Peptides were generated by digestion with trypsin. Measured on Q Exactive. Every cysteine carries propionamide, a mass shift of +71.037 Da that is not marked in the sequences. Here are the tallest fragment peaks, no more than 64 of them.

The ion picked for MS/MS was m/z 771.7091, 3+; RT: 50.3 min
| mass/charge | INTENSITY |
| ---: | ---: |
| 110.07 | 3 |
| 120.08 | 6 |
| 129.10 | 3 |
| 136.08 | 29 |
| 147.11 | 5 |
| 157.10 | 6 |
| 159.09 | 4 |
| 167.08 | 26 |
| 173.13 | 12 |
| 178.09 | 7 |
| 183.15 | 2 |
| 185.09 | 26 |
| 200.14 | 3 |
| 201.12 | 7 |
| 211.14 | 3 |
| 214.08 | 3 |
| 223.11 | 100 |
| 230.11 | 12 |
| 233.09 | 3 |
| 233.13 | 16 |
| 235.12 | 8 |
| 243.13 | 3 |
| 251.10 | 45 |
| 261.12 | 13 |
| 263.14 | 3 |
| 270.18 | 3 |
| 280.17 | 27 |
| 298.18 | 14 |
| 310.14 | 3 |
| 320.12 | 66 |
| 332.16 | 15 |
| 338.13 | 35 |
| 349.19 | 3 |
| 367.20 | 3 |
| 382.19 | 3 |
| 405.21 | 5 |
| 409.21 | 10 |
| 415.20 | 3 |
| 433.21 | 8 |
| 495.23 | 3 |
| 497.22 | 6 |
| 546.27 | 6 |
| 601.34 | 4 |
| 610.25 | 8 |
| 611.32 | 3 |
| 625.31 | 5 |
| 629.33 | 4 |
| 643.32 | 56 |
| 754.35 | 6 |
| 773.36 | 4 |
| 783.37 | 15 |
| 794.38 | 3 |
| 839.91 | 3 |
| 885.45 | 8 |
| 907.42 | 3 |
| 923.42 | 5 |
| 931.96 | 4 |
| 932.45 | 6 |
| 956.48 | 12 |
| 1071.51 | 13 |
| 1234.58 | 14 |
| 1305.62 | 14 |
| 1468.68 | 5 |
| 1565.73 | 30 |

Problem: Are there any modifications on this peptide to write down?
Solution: Negative.

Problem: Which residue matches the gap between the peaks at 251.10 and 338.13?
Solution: The two peaks differ by 87.03; this matches serine (S), residue mass 87.03.

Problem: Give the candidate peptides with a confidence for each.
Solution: {"SYSLPSLPYAYDALEPHFDK": "99%"}

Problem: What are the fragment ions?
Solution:
147.11,y1
409.21,y3
546.27,y4
643.32,y5
885.45,y7
956.48,y8
1071.51,y9
1234.58,y10
1305.62,y11
1468.68,y12
1565.73,y13
783.37,y13^2
839.91,y14^2
931.96,y16^2
251.10,b2
338.13,b3
129.10,y1-H2O
625.31,y5-H2O
754.35,y6-H2O
233.09,b2-H2O
320.12,b3-H2O
433.21,b4-H2O
223.11,a2
310.14,a3
157.10,int PS-CO
167.08,int PS-H2O
173.13,int SL-CO
183.15,int LP-CO
185.09,int PS
201.12,int SL
211.14,int LP
233.13,int PY-CO
235.12,int PH
243.13,int LE
261.12,int PY
280.17,int SLP-H2O
298.18,int SLP
332.16,int PYA
382.19,int PHF
495.23,int PYAY
497.22,int PHFD
610.25,int PYAYD
629.33,int PSLPYA
110.07,immonium H
120.08,immonium F
136.08,immonium Y
932.45,y16^2 iso1

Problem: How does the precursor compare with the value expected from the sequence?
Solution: The calculated m/z comes out at 771.7073, for an error of +2.3 ppm.

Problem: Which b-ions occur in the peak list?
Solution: b2 and b3.

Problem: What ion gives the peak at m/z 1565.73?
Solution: m/z 1565.73 corresponds to y13, i.e. the last 13 residues (PYAYDALEPHFDK), charge 1+.

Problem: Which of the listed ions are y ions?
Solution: y1, y3, y4, y5, y7, y8, y9, y10, y11, y12, y13, y14 and y16.